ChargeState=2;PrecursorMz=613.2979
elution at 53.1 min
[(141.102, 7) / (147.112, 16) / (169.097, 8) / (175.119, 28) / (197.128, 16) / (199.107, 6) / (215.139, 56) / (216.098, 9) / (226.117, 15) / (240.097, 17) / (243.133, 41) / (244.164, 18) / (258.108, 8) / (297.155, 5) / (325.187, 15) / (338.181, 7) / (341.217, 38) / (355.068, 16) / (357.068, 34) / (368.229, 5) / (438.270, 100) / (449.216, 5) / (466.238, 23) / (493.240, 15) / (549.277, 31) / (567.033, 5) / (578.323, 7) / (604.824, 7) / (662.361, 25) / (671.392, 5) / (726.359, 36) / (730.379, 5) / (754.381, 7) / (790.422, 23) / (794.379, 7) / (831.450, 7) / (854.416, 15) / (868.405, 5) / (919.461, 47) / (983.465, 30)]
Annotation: [(175.119, "y1 +R"), (338.181, "y2 +Y"), (466.238, "y3 +Q"), (726.359, "y5 +LM[Oxidation]"), (854.416, "y6 +Q"), (983.465, "y7 +E"), (243.133, "b2 +LE"), (449.216, "y3-NH3"), (549.277, "y4-CH4SO"), (662.361, "y5-CH4SO"), (790.422, "y6-CH4SO"), (919.461, "y7-CH4SO"), (215.139, "a2")]
Leading candidate: LEEQLM[Oxidation]QYR (99%)
Formula: C52H84N14O18S
Precursor mass error: +0.3 ppm
Backbone bonds with an ion: 6 of 8
Precursor neutral mass: 1224.581 Da

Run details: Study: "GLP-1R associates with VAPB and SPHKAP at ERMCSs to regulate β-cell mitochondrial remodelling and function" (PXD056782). The sample derives from Rattus norvegicus. Conditions of this sample: material: beta cell line (insulinoma cells); extract: anti-FLAG co-immunoprecipitate, on-bead tryptic digest. Protein digestion was performed with trypsin. Fragment spectra were generated by HCD and measured on Q Exactive.